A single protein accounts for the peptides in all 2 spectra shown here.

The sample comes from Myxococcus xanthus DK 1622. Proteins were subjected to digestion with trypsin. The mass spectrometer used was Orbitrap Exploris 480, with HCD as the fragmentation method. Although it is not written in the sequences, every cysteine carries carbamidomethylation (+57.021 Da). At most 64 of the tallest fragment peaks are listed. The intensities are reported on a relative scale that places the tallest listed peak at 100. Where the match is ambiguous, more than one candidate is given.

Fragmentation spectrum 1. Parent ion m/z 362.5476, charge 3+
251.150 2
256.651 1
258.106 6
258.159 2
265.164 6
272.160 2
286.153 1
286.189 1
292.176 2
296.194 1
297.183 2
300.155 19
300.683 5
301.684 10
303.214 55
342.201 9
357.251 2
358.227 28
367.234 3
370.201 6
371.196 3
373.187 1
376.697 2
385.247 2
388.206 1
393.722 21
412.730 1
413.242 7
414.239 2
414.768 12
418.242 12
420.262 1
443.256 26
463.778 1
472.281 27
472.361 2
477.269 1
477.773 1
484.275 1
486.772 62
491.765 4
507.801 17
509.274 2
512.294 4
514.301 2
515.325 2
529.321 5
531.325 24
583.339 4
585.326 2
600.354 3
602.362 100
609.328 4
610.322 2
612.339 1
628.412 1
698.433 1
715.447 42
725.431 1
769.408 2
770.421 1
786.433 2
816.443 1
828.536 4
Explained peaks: [(258.11, "b3"), (286.19, "y2-NH3"), (300.16, "int ADL"), (301.68, "y5(2+)"), (303.21, "y2"), (342.20, "int DLI"), (358.23, "y6(2+)"), (371.20, "b4"), (413.24, "int ADLI"), (414.77, "y7(2+)"), (418.24, "y3"), (472.28, "y8(2+)"), (484.28, "b5"), (507.80, "y9(2+)"), (514.30, "y4-NH3"), (531.33, "y4"), (602.36, "y5"), (715.45, "y6"), (828.54, "y7")]
ID: AADLIALDKR
Confidence in the match: 99%

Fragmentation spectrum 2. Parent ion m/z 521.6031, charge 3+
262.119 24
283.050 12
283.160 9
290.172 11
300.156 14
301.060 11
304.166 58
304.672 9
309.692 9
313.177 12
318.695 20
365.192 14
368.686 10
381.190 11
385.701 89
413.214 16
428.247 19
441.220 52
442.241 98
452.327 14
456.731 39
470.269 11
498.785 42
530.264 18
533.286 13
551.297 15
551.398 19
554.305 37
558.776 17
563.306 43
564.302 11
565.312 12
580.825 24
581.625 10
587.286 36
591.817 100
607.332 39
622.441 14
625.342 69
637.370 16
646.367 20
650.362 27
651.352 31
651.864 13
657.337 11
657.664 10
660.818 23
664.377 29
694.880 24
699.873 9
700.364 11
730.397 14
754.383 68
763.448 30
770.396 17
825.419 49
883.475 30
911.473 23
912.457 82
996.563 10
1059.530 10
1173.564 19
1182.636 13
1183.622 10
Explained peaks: [(300.16, "int LEG"), (304.17, "b5(2+)"), (385.70, "b6(2+)"), (442.24, "b7(2+)"), (470.27, "b4"), (498.79, "b8(2+)"), (554.31, "b9-H2O(2+)"), (563.31, "b9(2+)"), (591.82, "b10(2+)"), (607.33, "b5"), (770.40, "b6"), (883.48, "b7"), (996.56, "b8"), (1182.64, "b10")]
ID: RIEAHYLLEGFSQ
Confidence in the match: 99%
Likely co-fragmented peptide: IGAVHSVVFGGFSAEALHER (4+), giving y3 441.22, b6 565.31, y5 625.34, b7 664.38, y6 754.38, b8 763.45, y7 825.42, y8 912.46, y11 1173.56

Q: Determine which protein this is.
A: Glu/Leu/Phe/Val dehydrogenase family protein (MXAN_4327, Q1D4C2).

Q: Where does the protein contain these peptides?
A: AADLIALDKR (23-32), RIEAHYLLEGFSQ (497-509).

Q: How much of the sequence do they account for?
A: 23 of 509 residues; coverage 5%.